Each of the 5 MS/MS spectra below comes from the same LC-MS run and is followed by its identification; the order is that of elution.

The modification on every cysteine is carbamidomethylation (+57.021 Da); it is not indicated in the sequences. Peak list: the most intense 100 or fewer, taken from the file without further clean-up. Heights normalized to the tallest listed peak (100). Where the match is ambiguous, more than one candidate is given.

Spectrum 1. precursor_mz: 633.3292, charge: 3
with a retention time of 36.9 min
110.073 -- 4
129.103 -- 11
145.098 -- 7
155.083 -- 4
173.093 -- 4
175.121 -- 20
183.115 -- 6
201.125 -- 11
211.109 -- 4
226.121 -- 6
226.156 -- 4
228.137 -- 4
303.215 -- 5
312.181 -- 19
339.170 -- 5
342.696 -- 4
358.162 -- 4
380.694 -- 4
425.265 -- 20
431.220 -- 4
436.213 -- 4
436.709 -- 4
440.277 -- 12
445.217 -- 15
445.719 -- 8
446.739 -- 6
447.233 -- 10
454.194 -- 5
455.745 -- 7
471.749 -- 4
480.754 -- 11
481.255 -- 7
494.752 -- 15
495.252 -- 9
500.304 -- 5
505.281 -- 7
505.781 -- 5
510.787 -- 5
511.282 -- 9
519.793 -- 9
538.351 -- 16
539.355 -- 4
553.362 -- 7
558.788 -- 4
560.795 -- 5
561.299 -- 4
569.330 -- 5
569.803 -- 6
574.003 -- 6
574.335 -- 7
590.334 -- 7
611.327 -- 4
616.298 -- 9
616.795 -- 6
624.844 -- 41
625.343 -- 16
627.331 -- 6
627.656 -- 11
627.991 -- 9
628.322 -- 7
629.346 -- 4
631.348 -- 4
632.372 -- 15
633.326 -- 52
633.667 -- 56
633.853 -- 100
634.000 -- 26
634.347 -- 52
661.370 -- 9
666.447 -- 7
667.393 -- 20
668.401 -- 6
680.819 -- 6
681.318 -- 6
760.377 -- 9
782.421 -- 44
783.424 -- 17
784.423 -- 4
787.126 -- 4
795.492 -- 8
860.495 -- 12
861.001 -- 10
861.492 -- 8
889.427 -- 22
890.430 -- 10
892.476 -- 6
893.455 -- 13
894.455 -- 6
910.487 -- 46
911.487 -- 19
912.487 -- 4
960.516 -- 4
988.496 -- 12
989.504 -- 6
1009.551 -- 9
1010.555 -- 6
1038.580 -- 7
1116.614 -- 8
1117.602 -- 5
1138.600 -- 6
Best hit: RKSQMEEVQDELIHR, 0.99
Theoretical neutral mass: 1896.9476 Da
Bond coverage: 11 of 14
Source protein: Epidermal growth factor receptor kinase substrate 8 (EPS8, Q12929)
Protein positions: 683-697
Peaks accounted for: 110.073 imm H, 175.121 y1, 228.137 int VQ, 312.181 y2, 358.162 int EEV, 380.694 b6²⁺, 425.265 y3, 436.213 b7-H2O²⁺, 436.709 b7-NH3²⁺, 445.217 b7²⁺, 445.719 b7²⁺ isotope, 446.739 y7-H2O²⁺, 447.233 y7-NH3²⁺, 455.745 y7²⁺, 494.752 b8²⁺, 495.252 b8²⁺ isotope, 500.304 b4, 505.281 y8²⁺, 505.781 y8²⁺ isotope, 538.351 y4, 539.355 y4 isotope, 558.788 b9²⁺, 560.795 y9-H2O²⁺, 561.299 y9-H2O²⁺ isotope, 569.803 y9²⁺, 616.298 b10²⁺, 616.795 b10²⁺ isotope, 627.331 p-H2O³⁺, 627.656 p-NH3³⁺, 627.991 p-NH3³⁺ isotope, 628.322 p-NH3³⁺ 2nd isotope, 631.348 b5, 633.326 p³⁺, 667.393 y5, 668.401 y5 isotope, 680.819 b11²⁺, 681.318 b11²⁺ isotope, 760.377 b6, 782.421 y6, 783.424 y6 isotope, 784.423 y6 2nd isotope, 889.427 b7, 890.430 b7 isotope, 892.476 y7-H2O, 893.455 y7-NH3, 894.455 y7-NH3 isotope, 910.487 y7, 911.487 y7 isotope, 912.487 y7 2nd isotope, 988.496 b8, 989.504 b8 isotope, 1009.551 y8, 1010.555 y8 isotope, 1138.600 y9

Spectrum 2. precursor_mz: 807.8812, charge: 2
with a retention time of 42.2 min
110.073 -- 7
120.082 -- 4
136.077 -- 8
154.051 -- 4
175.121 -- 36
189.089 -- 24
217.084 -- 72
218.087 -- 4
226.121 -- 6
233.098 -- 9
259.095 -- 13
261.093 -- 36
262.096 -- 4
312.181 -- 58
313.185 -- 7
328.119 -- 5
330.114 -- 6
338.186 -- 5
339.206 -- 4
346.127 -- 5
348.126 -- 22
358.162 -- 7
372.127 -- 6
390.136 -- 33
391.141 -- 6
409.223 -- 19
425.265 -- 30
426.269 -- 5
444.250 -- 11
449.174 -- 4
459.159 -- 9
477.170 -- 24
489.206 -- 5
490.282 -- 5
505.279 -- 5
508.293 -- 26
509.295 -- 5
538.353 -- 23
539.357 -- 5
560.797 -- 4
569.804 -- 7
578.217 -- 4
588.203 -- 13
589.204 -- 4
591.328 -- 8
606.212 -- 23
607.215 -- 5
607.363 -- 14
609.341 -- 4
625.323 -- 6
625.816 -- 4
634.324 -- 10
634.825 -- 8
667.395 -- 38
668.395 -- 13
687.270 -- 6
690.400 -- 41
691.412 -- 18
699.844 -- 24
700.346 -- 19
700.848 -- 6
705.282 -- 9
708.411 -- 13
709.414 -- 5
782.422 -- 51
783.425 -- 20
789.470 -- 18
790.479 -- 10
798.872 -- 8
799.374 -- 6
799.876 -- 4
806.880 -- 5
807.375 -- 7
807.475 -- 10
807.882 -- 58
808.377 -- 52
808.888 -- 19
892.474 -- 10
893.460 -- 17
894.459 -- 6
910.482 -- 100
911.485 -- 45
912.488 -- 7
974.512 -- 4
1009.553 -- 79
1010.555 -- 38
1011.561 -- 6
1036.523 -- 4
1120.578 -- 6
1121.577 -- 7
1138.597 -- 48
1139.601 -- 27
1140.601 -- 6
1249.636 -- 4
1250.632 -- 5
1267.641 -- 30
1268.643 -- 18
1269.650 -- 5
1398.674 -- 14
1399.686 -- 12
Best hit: SQ[Deamidated]MEEVQDELIHR, 0.99
Theoretical neutral mass: 1613.7355 Da
Bond coverage: 11 of 12
Source protein: Epidermal growth factor receptor kinase substrate 8 (EPS8, Q12929)
Protein positions: 685-697
Peaks accounted for: 110.073 imm H, 175.121 y1, 189.089 a2, 217.084 b2, 218.087 b2 isotope, 233.098 int Q[Deamidated]M-CO, 259.095 int EE, 261.093 int Q[Deamidated]M, 262.096 int Q[Deamidated]M isotope, 312.181 y2, 313.185 y2 isotope, 330.114 b3-H2O, 348.126 b3, 358.162 int EEV, 372.127 int Q[Deamidated]ME-H2O, 390.136 int Q[Deamidated]ME, 391.141 int Q[Deamidated]ME isotope, 425.265 y3, 426.269 y3 isotope, 449.174 a4, 459.159 b4-H2O, 477.170 b4, 489.206 int MEEV, 505.279 y8²⁺, 538.353 y4, 539.357 y4 isotope, 560.797 y9-H2O²⁺, 569.804 y9²⁺, 578.217 a5, 588.203 b5-H2O, 589.204 b5-H2O isotope, 606.212 b5, 607.215 b5 isotope, 625.323 y10-H2O²⁺, 625.816 y10-NH3²⁺, 634.324 y10²⁺, 634.825 y10²⁺ isotope, 667.395 y5, 668.395 y5 isotope, 687.270 b6-H2O, 699.844 y11²⁺, 700.346 y11²⁺ isotope, 700.848 y11²⁺ 2nd isotope, 705.282 b6, 782.422 y6, 783.425 y6 isotope, 798.872 p-H2O²⁺, 799.374 p-H2O²⁺ isotope, 799.876 p-H2O²⁺ 2nd isotope, 807.882 p²⁺, 808.377 p²⁺ isotope, 892.474 y7-H2O, 893.460 y7-NH3, 894.459 y7-NH3 isotope, 910.482 y7, 911.485 y7 isotope, 912.488 y7 2nd isotope, 1009.553 y8, 1010.555 y8 isotope, 1011.561 y8 2nd isotope, 1120.578 y9-H2O, 1121.577 y9-NH3, 1138.597 y9, 1139.601 y9 isotope, 1140.601 y9 2nd isotope, 1249.636 y10-H2O, 1250.632 y10-H2O isotope, 1267.641 y10, 1268.643 y10 isotope, 1269.650 y10 2nd isotope, 1398.674 y11, 1399.686 y11 isotope

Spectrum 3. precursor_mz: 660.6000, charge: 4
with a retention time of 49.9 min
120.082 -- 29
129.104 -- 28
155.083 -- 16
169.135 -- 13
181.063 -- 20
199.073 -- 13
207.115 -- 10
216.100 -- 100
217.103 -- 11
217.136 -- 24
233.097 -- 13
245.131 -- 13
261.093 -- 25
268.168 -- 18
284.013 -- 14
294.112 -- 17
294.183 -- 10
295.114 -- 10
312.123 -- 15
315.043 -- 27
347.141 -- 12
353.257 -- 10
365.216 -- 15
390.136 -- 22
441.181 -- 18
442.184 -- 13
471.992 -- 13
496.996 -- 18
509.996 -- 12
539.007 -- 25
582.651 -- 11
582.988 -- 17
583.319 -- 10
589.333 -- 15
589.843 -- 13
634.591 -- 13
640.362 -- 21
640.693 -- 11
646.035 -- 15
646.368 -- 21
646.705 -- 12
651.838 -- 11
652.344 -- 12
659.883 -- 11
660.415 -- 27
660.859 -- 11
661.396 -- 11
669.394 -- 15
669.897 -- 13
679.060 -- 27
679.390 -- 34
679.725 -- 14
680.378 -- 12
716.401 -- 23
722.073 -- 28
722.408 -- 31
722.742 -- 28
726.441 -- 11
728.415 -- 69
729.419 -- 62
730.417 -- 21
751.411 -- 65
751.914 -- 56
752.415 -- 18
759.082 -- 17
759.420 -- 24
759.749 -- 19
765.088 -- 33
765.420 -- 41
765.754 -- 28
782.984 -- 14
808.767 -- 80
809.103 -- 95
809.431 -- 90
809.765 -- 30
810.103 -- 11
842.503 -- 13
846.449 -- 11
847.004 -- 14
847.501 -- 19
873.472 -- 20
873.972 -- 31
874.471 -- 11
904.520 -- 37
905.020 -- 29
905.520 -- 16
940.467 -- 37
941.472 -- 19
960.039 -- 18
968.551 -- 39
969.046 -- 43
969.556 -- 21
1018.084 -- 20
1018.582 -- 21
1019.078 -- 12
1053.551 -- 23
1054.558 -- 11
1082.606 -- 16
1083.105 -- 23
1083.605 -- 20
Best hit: SQMEEVQDELIHRLTIGRSAAQK, 0.99
Theoretical neutral mass: 2638.3497 Da
Bond coverage: 8 of 22
Source protein: Epidermal growth factor receptor kinase substrate 8 (EPS8, Q12929)
Protein positions: 685-707
Peaks accounted for: 129.104 y1-H2O, 199.073 b2-NH3, 216.100 b2, 217.103 b2 isotope, 347.141 b3, 390.136 int MEE, 646.035 y17³⁺, 646.368 y17³⁺ isotope, 646.705 y17³⁺ 2nd isotope, 669.394 y12²⁺, 669.897 y12²⁺ isotope, 679.060 y18³⁺, 679.390 y18³⁺ isotope, 679.725 y18³⁺ 2nd isotope, 722.073 y19³⁺, 722.408 y19³⁺ isotope, 722.742 y19³⁺ 2nd isotope, 765.088 y20³⁺, 765.420 y20³⁺ isotope, 765.754 y20³⁺ 2nd isotope, 808.767 y21³⁺, 809.103 y21³⁺ isotope, 809.431 y21³⁺ 2nd isotope, 809.765 y21³⁺ 3rd isotope, 847.004 y15²⁺, 847.501 y15²⁺ isotope, 904.520 y16²⁺, 905.020 y16²⁺ isotope, 905.520 y16²⁺ 2nd isotope, 960.039 y17-NH3²⁺, 968.551 y17²⁺, 969.046 y17²⁺ isotope, 1018.084 y18²⁺, 1018.582 y18²⁺ isotope, 1019.078 y18²⁺ 2nd isotope, 1082.606 y19²⁺, 1083.105 y19²⁺ isotope, 1083.605 y19²⁺ 2nd isotope

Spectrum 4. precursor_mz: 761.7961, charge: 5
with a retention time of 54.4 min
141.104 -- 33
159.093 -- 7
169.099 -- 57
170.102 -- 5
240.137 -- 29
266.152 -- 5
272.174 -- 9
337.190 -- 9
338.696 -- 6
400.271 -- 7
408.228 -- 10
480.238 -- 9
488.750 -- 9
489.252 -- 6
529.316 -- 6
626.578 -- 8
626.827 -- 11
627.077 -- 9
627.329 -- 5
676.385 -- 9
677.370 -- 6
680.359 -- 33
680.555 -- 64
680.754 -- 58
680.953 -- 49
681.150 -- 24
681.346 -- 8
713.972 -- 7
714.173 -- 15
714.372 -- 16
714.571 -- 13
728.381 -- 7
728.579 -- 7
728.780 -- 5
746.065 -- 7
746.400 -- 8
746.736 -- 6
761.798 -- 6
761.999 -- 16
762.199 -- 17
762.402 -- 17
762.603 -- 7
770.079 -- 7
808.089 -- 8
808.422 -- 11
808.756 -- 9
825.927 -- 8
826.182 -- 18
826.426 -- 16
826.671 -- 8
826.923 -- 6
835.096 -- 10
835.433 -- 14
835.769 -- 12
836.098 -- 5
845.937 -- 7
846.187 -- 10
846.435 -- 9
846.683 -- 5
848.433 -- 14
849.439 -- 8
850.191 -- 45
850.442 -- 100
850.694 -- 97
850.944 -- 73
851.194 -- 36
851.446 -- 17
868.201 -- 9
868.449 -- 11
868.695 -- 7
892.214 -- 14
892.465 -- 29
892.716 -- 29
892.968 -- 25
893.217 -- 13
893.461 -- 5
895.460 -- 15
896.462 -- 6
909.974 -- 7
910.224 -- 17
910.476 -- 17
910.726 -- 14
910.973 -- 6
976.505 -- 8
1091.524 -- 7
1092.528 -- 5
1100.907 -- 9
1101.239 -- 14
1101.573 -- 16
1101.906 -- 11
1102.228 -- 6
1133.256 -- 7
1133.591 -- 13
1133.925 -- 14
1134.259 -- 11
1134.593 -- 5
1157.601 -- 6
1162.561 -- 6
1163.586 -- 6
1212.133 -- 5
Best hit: APAPAPPGTVTQVDVRSRVAAWSAWAADQGDFEKPR, 0.90
Theoretical neutral mass: 3803.9132 Da
Bond coverage: 14 of 35
Source protein: Epidermal growth factor receptor kinase substrate 8 (EPS8, Q12929)
Protein positions: 215-250
Peaks accounted for: 141.104 a2, 159.093 imm W, 169.099 b2, 170.102 b2 isotope, 240.137 b3, 266.152 int PAP, 272.174 y2, 337.190 b4, 338.696 y5²⁺, 400.271 y3, 408.228 b5, 480.238 y8-NH3²⁺, 488.750 y8²⁺, 489.252 y8²⁺ isotope, 529.316 y4, 676.385 y5, 713.972 y33⁵⁺, 714.173 y33⁵⁺ isotope, 714.372 y33⁵⁺ 2nd isotope, 714.571 y33⁵⁺ 3rd isotope, 761.798 p⁵⁺, 761.999 p⁵⁺ isotope, 762.199 p⁵⁺ 2nd isotope, 762.402 p⁵⁺ 3rd isotope, 835.096 y22³⁺, 835.433 y22³⁺ isotope, 835.769 y22³⁺ 2nd isotope, 836.098 y22³⁺ 3rd isotope, 848.433 y7, 849.439 y7 isotope, 1091.524 y9, 1092.528 y9 isotope, 1100.907 y30³⁺, 1101.239 y30³⁺ isotope, 1101.573 y30³⁺ 2nd isotope, 1101.906 y30³⁺ 3rd isotope, 1133.256 y31³⁺, 1133.591 y31³⁺ isotope, 1133.925 y31³⁺ 2nd isotope, 1134.259 y31³⁺ 3rd isotope, 1162.561 y10

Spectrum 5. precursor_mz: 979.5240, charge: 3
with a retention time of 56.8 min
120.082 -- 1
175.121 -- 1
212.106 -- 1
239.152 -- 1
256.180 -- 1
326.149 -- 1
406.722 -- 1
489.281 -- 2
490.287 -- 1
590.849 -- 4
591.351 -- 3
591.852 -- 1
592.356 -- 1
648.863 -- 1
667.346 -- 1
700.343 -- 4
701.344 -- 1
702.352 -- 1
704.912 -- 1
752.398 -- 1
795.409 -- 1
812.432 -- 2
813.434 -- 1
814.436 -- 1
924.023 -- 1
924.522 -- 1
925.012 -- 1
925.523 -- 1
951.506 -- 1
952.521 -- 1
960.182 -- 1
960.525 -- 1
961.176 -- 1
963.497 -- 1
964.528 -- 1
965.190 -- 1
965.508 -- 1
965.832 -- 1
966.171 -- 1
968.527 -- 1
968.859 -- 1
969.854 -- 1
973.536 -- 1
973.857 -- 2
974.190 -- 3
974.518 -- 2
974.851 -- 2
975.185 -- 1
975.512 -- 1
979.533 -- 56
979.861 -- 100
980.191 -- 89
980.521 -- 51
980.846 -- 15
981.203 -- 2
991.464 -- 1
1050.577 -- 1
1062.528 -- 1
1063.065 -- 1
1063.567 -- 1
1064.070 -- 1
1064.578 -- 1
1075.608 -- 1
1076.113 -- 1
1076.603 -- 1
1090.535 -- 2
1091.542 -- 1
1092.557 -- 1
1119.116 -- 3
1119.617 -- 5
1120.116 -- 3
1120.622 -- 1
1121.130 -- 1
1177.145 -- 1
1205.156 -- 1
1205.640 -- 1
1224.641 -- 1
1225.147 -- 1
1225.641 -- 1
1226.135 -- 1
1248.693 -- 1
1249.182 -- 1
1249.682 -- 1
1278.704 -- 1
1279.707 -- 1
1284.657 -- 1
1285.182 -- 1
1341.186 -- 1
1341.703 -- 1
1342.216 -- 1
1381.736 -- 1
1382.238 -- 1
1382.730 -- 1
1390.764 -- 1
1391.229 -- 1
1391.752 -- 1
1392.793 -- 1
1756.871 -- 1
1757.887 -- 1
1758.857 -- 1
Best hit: VRNASGDSGFVPNNILDIVRPPESGLGR, 0.99
Theoretical neutral mass: 2935.5264 Da
Bond coverage: 12 of 27
Source protein: Epidermal growth factor receptor kinase substrate 8 (EPS8, Q12929)
Protein positions: 570-597
Peaks accounted for: 120.082 imm F, 175.121 y1, 212.106 int PN, 239.152 b2-NH3, 256.180 b2, 326.149 int PNN, 406.722 y8²⁺, 489.281 y5, 490.287 y5 isotope, 590.849 y11²⁺, 591.351 y11²⁺ isotope, 591.852 y11²⁺ 2nd isotope, 592.356 y11²⁺ 3rd isotope, 667.346 int PNNILD, 700.343 b7, 701.344 b7 isotope, 702.352 b7 2nd isotope, 704.912 y13²⁺, 795.409 y8-NH3, 812.432 y8, 813.434 y8 isotope, 814.436 y8 2nd isotope, 924.023 y17²⁺, 924.522 y17²⁺ isotope, 951.506 y9-NH3, 968.527 y9, 973.536 y18²⁺, 973.857 p-NH3³⁺, 974.190 p-NH3³⁺ isotope, 974.518 p-NH3³⁺ 2nd isotope, 974.851 p-NH3³⁺ 3rd isotope, 991.464 b10, 1050.577 y10-NH3, 1063.065 b20²⁺, 1063.567 b20²⁺ isotope, 1064.070 b20²⁺ 2nd isotope, 1064.578 b20²⁺ 3rd isotope, 1075.608 y20²⁺, 1076.113 y20²⁺ isotope, 1090.535 b11, 1091.542 b11 isotope, 1119.116 y21²⁺, 1119.617 y21²⁺ isotope, 1120.116 y21²⁺ 2nd isotope, 1120.622 y21²⁺ 3rd isotope, 1205.156 y23²⁺, 1224.641 b23²⁺, 1225.147 b23²⁺ isotope, 1225.641 b23²⁺ 2nd isotope, 1226.135 b23²⁺ 3rd isotope, 1278.704 y12-NH3, 1279.707 y12-NH3 isotope, 1341.186 y26²⁺, 1381.736 b27²⁺, 1382.238 b27²⁺ isotope, 1382.730 b27²⁺ 2nd isotope, 1390.764 y13-H2O, 1391.752 y13-NH3, 1756.871 b17, 1757.887 b17 isotope

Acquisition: This sample is of Homo sapiens origin. Enzyme used for proteolysis: trypsin. Note that fragmentation was by HCD.